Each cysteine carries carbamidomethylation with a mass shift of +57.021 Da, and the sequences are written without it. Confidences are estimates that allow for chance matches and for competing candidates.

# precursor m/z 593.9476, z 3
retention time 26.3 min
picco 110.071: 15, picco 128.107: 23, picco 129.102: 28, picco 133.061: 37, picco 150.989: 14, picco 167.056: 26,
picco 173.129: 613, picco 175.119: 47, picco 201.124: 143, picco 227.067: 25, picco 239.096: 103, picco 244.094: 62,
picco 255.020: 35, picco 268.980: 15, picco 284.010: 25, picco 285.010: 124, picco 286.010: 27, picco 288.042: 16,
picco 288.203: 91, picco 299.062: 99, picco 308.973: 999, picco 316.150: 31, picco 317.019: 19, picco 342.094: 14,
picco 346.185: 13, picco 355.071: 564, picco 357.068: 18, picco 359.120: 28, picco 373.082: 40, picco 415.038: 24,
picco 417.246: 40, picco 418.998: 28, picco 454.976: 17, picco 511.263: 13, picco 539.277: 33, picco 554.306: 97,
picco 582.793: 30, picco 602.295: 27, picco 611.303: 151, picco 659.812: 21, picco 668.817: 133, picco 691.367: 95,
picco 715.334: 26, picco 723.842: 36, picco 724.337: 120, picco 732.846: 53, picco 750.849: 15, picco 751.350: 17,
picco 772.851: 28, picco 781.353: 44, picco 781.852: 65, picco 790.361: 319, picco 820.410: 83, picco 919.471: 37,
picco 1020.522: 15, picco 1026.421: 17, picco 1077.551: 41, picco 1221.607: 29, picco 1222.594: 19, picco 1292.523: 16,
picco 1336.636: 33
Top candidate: TVDQDGSGTVEHHELR 0.99
Elemental formula: C72H114N24O29
Mass error: +1.5 ppm
Intensity explained: 51%
Taxon: Homo sapiens
Observed mass: 1778.821 Da
Peak assignments: 175.119 = y1 | 288.203 = y2 | 417.246 = y3 | 554.306 = y4 | 691.367 = y5 | 346.185 = y5^2+ | 820.410 = y6 | 919.471 = y7 | 1020.522 = y8 | 1077.551 = y9 | 539.277 = y9^2+ | 582.793 = y10^2+ | 1221.607 = y11 | 611.303 = y11^2+ | 1336.636 = y12 | 668.817 = y12^2+ | 732.846 = y13^2+ | 790.361 = y14^2+ | 201.124 = b2 | 316.150 = b3 | 602.295 = y11-H2O^2+ | 659.812 = y12-H2O^2+ | 723.842 = y13-H2O^2+ | 724.337 = y13-NH3^2+ | 781.353 = y14-H2O^2+ | 781.852 = y14-NH3^2+ | 173.129 = a2 | 244.094 = internal DQ | 359.120 = internal DQD | 110.071 = imm(H)

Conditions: Sampled organism(s): Homo sapiens. How were the ions fragmented? By HCD.